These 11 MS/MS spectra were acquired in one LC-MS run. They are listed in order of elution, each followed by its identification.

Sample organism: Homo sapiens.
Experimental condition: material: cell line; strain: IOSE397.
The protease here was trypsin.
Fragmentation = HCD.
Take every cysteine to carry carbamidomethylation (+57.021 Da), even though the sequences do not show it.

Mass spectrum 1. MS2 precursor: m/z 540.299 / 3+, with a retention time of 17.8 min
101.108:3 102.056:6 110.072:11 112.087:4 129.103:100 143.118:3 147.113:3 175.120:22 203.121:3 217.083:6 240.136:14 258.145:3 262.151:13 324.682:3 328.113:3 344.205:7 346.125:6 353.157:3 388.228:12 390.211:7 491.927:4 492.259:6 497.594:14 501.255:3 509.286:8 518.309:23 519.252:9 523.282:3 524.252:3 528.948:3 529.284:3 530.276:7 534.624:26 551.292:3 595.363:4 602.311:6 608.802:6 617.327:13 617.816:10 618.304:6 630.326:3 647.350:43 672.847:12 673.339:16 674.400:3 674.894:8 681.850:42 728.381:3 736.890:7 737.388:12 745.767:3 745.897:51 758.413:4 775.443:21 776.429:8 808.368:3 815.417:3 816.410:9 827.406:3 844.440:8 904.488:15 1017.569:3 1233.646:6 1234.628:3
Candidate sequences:
1. KKESEIEKESQRK - 99%
Modifications: none
Intensity explained: 72%
Protein's organism: Homo sapiens
Neutral mass: 1617.875 Da
What each peak is: a1 = 101.108, imm. E = 102.056, imm. R-NH3 = 112.087, b2^2 = 129.103, y1 = 147.113, internal-ES = 217.083, internal-KE-H2O = 240.136, internal-KE = 258.145, internal-ESE-H2O = 328.113, internal-ESE = 346.125, y6^2 = 388.228, y8^2 = 509.286, y4 = 518.309, parent-NH3^3 = 534.624, b9^2 = 551.292, b5 = 602.311, y10^2 = 617.327, y5-NH3 = 630.326, y5 = 647.350, y11-H2O^2 = 672.847, y11-NH3^2 = 673.339, y11^2 = 681.850, b12-NH3^2 = 728.381, b12^2 = 736.890, y12-NH3^2 = 737.388, y12^2 = 745.897, y6-NH3 = 758.413, y6 = 775.443, b7-NH3 = 827.406, b7 = 844.440, y7 = 904.488, y8 = 1017.569, y10 = 1233.646

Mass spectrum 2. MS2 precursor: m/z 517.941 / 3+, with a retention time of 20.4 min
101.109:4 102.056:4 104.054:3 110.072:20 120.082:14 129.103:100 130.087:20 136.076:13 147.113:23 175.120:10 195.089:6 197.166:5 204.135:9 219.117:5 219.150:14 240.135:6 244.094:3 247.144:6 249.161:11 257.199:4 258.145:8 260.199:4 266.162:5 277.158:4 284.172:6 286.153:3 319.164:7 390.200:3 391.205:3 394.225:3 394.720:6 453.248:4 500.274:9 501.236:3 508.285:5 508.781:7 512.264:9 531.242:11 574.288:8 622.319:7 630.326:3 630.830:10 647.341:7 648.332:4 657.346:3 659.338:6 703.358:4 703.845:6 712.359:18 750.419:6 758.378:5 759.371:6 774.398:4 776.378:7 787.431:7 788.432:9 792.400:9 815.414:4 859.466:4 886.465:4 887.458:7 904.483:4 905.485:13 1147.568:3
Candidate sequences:
1. KYLNEKEKENEK - 99%
Modifications: none
Intensity explained: 58%
Protein's organism: Homo sapiens
Neutral mass: 1550.801 Da
What each peak is: a1 = 101.109, imm. E = 102.056, y1-H2O = 129.103, y1-NH3 = 130.087, imm. Y = 136.076, y1 = 147.113, y2-H2O = 258.145, y3 = 390.200, b7^2 = 453.248, y4-H2O = 501.236, b8-H2O^2 = 508.285, b8-NH3^2 = 508.781, parent-NH3^3 = 512.264, y9^2 = 574.288, y10-NH3^2 = 622.319, b5-H2O = 630.326, y10^2 = 630.830, y5 = 647.341, b5 = 648.332, b11^2 = 703.358, y11-NH3^2 = 703.845, y11^2 = 712.359, y6-H2O = 758.378, y6-NH3 = 759.371, y6 = 776.378, y7-H2O = 886.465, b7-H2O = 887.458, y7 = 904.483, b7 = 905.485, y9 = 1147.568

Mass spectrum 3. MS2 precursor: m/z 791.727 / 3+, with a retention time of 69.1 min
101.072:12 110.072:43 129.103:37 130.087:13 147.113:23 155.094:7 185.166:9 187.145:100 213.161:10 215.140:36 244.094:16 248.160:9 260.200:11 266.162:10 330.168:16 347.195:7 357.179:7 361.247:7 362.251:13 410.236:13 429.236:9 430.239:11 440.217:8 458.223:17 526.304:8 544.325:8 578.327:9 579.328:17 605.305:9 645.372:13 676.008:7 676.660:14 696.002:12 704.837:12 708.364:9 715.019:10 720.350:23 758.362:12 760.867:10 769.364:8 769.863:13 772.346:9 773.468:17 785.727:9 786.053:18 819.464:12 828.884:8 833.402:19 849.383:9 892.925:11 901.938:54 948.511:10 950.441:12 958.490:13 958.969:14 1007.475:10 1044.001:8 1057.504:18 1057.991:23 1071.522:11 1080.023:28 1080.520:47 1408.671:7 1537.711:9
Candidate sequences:
1. TIDQIHKEAEMEEHREHIK - 99%
Modifications: none
Intensity explained: 69%
Protein's organism: Homo sapiens
Neutral mass: 2372.159 Da
What each peak is: imm. Q = 101.072, imm. H = 110.072, y1-H2O = 129.103, y1-NH3 = 130.087, y1 = 147.113, a2 = 187.145, b2 = 215.140, internal-DQ = 244.094, y2 = 260.200, internal-HK = 266.162, b3 = 330.168, internal-IDQ = 357.179, y6^2 = 410.236, b4-H2O = 440.217, b4 = 458.223, y4 = 526.304, y11^2 = 704.837, b6 = 708.364, y17^3 = 720.350, y12^2 = 769.364, y12^2+i = 769.863, parent-H2O^3 = 785.727, parent-NH3^3 = 786.053, y6 = 819.464, y13^2 = 833.402, y14-H2O^2 = 892.925, y14^2 = 901.938, y7 = 948.511, y15^2 = 958.490, b17^2 = 1057.504, y17-NH3^2 = 1071.522, y17^2 = 1080.023, y17^2+i = 1080.520, y11 = 1408.671, y12 = 1537.711

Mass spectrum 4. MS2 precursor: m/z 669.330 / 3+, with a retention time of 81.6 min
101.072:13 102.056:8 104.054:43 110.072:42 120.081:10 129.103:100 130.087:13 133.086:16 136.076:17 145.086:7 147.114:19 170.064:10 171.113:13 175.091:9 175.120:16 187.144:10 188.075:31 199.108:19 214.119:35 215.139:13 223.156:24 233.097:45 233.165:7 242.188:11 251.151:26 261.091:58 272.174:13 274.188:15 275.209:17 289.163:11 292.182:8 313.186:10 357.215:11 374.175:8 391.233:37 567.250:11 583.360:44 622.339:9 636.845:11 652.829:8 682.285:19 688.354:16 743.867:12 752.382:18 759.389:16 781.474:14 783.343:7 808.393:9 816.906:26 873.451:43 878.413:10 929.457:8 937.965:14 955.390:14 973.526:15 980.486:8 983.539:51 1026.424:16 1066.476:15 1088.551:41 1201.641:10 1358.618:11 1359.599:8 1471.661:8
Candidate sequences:
1. MELEQANERECEVLKK - 99%
Modifications: only the fixed ones
Intensity explained: 39%
Protein's organism: Homo sapiens
Neutral mass: 2004.968 Da
What each peak is: imm. Q = 101.072, imm. E = 102.056, imm. M = 104.054, y1-H2O = 129.103, y1-NH3 = 130.087, y1 = 147.114, a2 = 233.097, b2 = 261.091, y2 = 275.209, b3 = 374.175, y10^2 = 652.829, y11^2 = 688.354, y12-NH3^2 = 743.867, y12^2 = 752.382, y13-NH3^2 = 808.393, y13^2 = 816.906, y14^2 = 873.451, y15-NH3^2 = 929.457, y15^2 = 937.965

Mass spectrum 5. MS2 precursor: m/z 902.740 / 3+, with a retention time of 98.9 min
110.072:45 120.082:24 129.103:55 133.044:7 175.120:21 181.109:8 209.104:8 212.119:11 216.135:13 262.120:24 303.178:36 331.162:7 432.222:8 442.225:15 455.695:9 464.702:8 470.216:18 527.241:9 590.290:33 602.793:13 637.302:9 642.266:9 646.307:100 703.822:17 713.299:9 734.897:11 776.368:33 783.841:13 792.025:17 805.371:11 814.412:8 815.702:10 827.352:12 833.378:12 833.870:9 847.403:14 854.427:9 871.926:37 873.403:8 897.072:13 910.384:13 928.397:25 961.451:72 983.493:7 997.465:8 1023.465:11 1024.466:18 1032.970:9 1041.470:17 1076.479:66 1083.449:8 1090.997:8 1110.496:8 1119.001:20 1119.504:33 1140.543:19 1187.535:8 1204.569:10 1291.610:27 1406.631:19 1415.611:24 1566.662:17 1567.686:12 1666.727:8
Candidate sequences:
1. FNAHGDANTIVCN[Deamidated]SKDGGAWGTEQR - 99%
Modifications: deamidation on N13
Intensity explained: 83%
Protein's organism: Homo sapiens
Neutral mass: 2705.198 Da
What each peak is: imm. H = 110.072, imm. F = 120.082, imm. C(cam) = 133.044, y1 = 175.120, internal-AH-CO = 181.109, internal-AH = 209.104, internal-SK = 216.135, b2 = 262.120, y2 = 303.178, internal-N[Deamidated]SK = 331.162, y3 = 432.222, a4 = 442.225, b9-H2O^2 = 455.695, b9^2 = 464.702, b4 = 470.216, b5 = 527.241, y5 = 590.290, y11^2 = 602.793, y12-H2O^2 = 637.302, b6 = 642.266, y12^2 = 646.307, y13^2 = 703.822, b7 = 713.299, y6 = 776.368, y14^2 = 783.841, y22^3 = 792.025, y23^3 = 815.702, b8 = 827.352, y15^2 = 833.378, y7 = 847.403, parent-NH3^3 = 897.072, b9-H2O = 910.384, b9 = 928.397, y9 = 961.451, y18^2 = 997.465, b10-H2O = 1023.465, b10-NH3 = 1024.466, y19^2 = 1032.970, b10 = 1041.470, y10 = 1076.479, y21-NH3^2 = 1110.496, y21^2 = 1119.001, y21^2+i = 1119.504, b11 = 1140.543, y22^2 = 1187.535, y11 = 1204.569, y12 = 1291.610, y13 = 1406.631, b13 = 1415.611, y14 = 1566.662

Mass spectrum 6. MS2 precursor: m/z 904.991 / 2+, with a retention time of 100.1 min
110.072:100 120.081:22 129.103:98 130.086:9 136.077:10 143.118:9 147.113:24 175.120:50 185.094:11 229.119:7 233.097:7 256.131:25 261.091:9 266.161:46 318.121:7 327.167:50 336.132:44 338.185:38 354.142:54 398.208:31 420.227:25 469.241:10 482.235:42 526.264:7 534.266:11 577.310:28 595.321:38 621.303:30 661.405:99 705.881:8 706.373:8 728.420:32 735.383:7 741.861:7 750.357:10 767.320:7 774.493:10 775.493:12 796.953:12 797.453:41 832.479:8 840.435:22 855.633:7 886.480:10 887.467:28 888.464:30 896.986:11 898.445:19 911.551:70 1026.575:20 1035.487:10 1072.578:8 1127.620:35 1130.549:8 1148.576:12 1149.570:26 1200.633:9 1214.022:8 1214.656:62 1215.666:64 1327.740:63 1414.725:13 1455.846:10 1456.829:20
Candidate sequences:
1. SEHKLSTDHIPILYR - 99%
Modifications: none
Intensity explained: 57%
Protein's organism: Homo sapiens
Neutral mass: 1807.967 Da
What each peak is: imm. H = 110.072, imm. Y = 136.077, y1 = 175.120, internal-HK = 266.161, b3-H2O = 336.132, y2 = 338.185, b3 = 354.142, b4 = 482.235, b5-H2O = 577.310, b5 = 595.321, y5 = 661.405, y12^2 = 728.420, y6 = 774.493, y13^2 = 796.953, y7 = 911.551, y8 = 1026.575, b9 = 1035.487, y9 = 1127.620, b10-H2O = 1130.549, b10 = 1148.576, y10 = 1214.656, y10+i = 1215.666, y11 = 1327.740, y12 = 1455.846

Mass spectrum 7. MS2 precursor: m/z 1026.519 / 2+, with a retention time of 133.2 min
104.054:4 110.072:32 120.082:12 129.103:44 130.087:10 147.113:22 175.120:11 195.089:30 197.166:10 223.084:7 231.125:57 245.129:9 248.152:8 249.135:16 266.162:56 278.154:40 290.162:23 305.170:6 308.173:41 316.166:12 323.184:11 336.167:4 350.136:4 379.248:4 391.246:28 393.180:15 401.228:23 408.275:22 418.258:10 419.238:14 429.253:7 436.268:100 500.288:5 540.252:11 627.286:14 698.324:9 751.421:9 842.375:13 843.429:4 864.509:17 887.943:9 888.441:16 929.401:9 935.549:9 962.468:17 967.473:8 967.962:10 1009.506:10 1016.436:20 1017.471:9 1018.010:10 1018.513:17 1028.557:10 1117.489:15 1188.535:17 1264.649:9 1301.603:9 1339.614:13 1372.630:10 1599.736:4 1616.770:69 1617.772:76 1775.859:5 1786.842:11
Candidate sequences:
1. KHGIPFALATSSGSASFDMK - 99%
Modifications: none
Intensity explained: 79%
Protein's organism: Homo sapiens
Neutral mass: 2051.023 Da
What each peak is: imm. M = 104.054, imm. H = 110.072, imm. F = 120.082, y1-H2O = 129.103, y1-NH3 = 130.087, y1 = 147.113, internal-HG = 195.089, internal-PF = 245.129, b2-H2O = 248.152, b2-NH3 = 249.135, b2 = 266.162, y2 = 278.154, b3-H2O = 305.170, internal-HGI = 308.173, internal-PFA = 316.166, b3 = 323.184, internal-SFD = 350.136, y3 = 393.180, a4 = 408.275, b4-H2O = 418.258, b4-NH3 = 419.238, internal-IPFA = 429.253, b4 = 436.268, internal-PFALA = 500.288, y4 = 540.252, y5 = 627.286, y6 = 698.324, b7 = 751.421, y8 = 842.375, b8 = 864.509, b18^2 = 887.943, b18^2+i = 888.441, y9 = 929.401, b9 = 935.549, y19^2 = 962.468, y10 = 1016.436, parent-NH3^2 = 1018.010, parent-NH3^2+i = 1018.513, y11 = 1117.489, y12 = 1188.535, y13 = 1301.603, y14 = 1372.630, y16-NH3 = 1599.736, y16 = 1616.770, y16+i = 1617.772, y18 = 1786.842

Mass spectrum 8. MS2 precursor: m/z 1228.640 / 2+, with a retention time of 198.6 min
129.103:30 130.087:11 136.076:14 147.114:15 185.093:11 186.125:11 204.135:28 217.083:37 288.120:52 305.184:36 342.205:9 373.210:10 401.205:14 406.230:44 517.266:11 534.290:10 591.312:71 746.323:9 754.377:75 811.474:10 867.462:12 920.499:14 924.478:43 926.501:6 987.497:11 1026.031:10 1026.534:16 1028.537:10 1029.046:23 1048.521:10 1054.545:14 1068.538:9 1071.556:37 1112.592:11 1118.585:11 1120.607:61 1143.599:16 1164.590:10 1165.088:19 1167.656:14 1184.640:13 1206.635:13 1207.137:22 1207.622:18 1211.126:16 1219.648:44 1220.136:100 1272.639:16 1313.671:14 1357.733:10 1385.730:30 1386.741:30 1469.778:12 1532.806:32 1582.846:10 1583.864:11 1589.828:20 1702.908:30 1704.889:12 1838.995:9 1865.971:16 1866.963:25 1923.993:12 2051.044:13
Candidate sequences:
1. TDAISEEKLREIFGLYGQTTGK - 99%
Modifications: none
Intensity explained: 82%
Protein's organism: Homo sapiens
Neutral mass: 2455.265 Da
What each peak is: y1-H2O = 129.103, y1-NH3 = 130.087, imm. Y = 136.076, y1 = 147.114, y2-H2O = 186.125, y2 = 204.135, b2 = 217.083, b3 = 288.120, y3 = 305.184, a4 = 373.210, b4 = 401.205, y4 = 406.230, y5-NH3 = 517.266, y5 = 534.290, y6 = 591.312, b7 = 746.323, y7 = 754.377, y8 = 867.462, y16^2 = 920.499, y9 = 924.478, b9 = 987.497, b18^2 = 1026.031, b18^2+i = 1026.534, y18^2 = 1028.537, y18^2+i = 1029.046, y10 = 1071.556, y20^2 = 1120.607, b10 = 1143.599, y11 = 1184.640, parent-H2O^2 = 1219.648, parent-NH3^2 = 1220.136, b11 = 1272.639, y12 = 1313.671, a12 = 1357.733, b12 = 1385.730, b12+i = 1386.741, y13 = 1469.778, b13 = 1532.806, y14 = 1582.846, b14 = 1589.828, b15 = 1702.908, b16 = 1865.971, b16+i = 1866.963, b18 = 2051.044

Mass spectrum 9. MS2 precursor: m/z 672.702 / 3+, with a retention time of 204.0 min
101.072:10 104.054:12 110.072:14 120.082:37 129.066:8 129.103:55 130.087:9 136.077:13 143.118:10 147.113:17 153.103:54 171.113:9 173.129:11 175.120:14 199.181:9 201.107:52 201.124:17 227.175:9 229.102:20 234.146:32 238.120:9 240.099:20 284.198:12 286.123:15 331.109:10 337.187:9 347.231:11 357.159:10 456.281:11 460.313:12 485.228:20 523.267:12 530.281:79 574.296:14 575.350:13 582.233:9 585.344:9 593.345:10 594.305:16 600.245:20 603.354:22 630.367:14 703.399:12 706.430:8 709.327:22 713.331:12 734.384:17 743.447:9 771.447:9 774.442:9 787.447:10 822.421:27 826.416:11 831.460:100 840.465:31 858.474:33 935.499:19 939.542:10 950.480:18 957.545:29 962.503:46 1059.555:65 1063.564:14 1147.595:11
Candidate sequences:
1. VDLKFPASVPMGAQDLISK - 99%
Modifications: none
Intensity explained: 67%
Protein's organism: Homo sapiens
Neutral mass: 2015.084 Da
What each peak is: imm. Q = 101.072, imm. M = 104.054, imm. F = 120.082, internal-GA = 129.066, y1-H2O = 129.103, y1-NH3 = 130.087, y1 = 147.113, internal-IS-CO = 173.129, internal-LI-CO = 199.181, internal-PM-CO = 201.107, internal-IS = 201.124, internal-LI = 227.175, internal-PM = 229.102, y2 = 234.146, internal-PMG = 286.123, y3 = 347.231, internal-PMGA = 357.159, b4 = 456.281, y4 = 460.313, y10^2 = 530.281, y5 = 575.350, b5-H2O = 585.344, internal-PMGAQD = 600.245, b5 = 603.354, y6 = 703.399, a7 = 743.447, b7 = 771.447, y7 = 774.442, y8 = 831.460, b8-H2O = 840.465, b8 = 858.474, b18^2 = 935.499, b9-H2O = 939.542, b9 = 957.545, y9 = 962.503, y10 = 1059.555

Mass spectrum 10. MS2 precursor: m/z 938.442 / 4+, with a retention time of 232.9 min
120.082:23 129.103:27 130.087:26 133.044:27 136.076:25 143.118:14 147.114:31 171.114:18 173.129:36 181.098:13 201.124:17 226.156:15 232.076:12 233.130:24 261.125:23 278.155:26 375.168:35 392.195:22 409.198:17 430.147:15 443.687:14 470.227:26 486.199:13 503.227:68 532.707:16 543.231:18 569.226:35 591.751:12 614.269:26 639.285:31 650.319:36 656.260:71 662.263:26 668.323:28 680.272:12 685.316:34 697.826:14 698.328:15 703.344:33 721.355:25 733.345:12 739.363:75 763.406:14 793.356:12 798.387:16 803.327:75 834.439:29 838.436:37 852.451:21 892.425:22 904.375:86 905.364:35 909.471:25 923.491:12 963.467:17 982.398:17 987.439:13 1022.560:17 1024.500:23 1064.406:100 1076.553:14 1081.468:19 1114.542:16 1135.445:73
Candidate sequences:
1. SLPYNQPGTCYTLVALPKEDPTAVACTFSCMMK - 90%
Modifications: only the fixed ones
Intensity explained: 57%
Protein's organism: Homo sapiens
Neutral mass: 3749.739 Da
What each peak is: imm. F = 120.082, y1-H2O = 129.103, y1-NH3 = 130.087, imm. C(cam) = 133.044, imm. Y = 136.076, internal-VA-CO = 143.118, y1 = 147.114, internal-VA = 171.114, a2 = 173.129, b2 = 201.124, internal-PK = 226.156, internal-AC = 232.076, y2-NH3 = 261.125, y2 = 278.155, internal-PYN = 375.168, y3 = 409.198, y7-H2O^2 = 443.687, internal-PKED = 470.227, internal-PYNQ = 503.227, y8^2 = 532.707, y4 = 569.226, y5 = 656.260, internal-PKEDPT = 668.323, internal-PGTCYT = 680.272, b6 = 703.344, y6 = 803.327, y7 = 904.375, y8 = 1064.406, y9 = 1135.445

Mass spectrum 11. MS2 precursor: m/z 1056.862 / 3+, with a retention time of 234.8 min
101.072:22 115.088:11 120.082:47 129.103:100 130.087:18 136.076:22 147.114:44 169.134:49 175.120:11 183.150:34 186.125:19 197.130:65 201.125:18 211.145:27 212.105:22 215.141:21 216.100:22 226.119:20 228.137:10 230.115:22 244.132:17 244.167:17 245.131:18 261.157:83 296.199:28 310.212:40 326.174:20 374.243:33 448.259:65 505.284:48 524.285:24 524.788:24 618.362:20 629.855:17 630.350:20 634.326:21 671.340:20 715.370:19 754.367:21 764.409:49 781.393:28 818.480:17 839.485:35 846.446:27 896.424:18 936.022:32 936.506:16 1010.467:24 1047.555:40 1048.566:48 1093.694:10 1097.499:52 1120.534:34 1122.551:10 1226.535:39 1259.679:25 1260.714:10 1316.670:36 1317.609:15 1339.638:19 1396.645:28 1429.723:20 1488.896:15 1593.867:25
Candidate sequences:
1. GKEDLQTNSFPVLLTQGLESNDFEMLNK as its M+1 isotope - 90%
Modifications: none
Intensity explained: 46%
Protein's organism: Homo sapiens
Neutral mass: 3167.564 Da (M+1 peak)
What each peak is: imm. Q = 101.072, imm. F = 120.082, y1-H2O = 129.103, y1-NH3 = 130.087, y1 = 147.114, b2 = 186.125, y2-NH3 = 244.132, y2 = 261.157, internal-PVL = 310.212, y3 = 374.243, y4 = 505.284, y5 = 634.326, b6 = 671.340, b13^2 = 715.370, b7-H2O = 754.367, y6 = 781.393, y7 = 896.424, y8 = 1010.467, y9 = 1097.499, b10 = 1120.534, y10 = 1226.535, b12 = 1316.670, y11 = 1339.638, y12 = 1396.645, b13 = 1429.723